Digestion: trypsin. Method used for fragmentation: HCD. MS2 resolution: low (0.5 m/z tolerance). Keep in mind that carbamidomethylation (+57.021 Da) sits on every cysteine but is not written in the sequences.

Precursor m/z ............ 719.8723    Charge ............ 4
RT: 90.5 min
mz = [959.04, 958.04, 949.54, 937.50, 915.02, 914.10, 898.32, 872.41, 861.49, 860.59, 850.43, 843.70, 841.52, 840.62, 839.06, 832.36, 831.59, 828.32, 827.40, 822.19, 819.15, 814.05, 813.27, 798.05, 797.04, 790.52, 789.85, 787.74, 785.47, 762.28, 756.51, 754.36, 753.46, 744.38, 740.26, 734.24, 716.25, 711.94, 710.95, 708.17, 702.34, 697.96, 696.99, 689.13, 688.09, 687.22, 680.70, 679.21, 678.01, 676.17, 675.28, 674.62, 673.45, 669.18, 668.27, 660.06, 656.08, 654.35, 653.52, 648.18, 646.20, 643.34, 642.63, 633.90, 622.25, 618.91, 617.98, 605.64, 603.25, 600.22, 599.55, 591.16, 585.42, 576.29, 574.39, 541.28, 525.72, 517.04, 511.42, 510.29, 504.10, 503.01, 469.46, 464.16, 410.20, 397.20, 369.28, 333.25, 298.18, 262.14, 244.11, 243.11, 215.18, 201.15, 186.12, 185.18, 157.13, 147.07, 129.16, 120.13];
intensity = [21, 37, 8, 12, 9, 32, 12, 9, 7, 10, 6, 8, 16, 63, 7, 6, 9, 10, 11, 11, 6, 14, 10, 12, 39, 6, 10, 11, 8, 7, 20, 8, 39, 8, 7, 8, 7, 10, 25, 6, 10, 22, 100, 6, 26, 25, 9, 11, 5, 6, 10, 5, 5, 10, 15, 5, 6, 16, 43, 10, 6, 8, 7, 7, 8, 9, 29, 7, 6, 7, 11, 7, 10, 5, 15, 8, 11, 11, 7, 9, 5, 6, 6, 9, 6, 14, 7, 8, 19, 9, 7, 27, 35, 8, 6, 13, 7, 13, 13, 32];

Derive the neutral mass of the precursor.
2875.460 Da, where the mass equals 4 times (m/z − 1.00728).

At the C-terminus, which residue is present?
Lysine, symbol K.

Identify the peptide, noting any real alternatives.
SPLVLKDPSLFSSLSASSTSSHGSSAAQK
Match confidence: near certain

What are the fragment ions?
147.07 [y1], 648.18 [y7], 785.47 [y8], 872.41 [y9], 617.98 [y13++], 653.52 [y14++], 696.99 [y15++], 797.04 [y17++], 840.62 [y18++], 914.10 [y19++], 185.18 [b2], 298.18 [b3], 397.20 [b4], 510.29 [b5], 850.43 [b8], 937.50 [b9], 599.55 [b11++], 822.19 [b16++], 157.13 [a2], 574.39 [y12++ or y6-NH3], 753.46 [b7 or y16++], 120.13 [imm. F]

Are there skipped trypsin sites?
1 missed, following K6.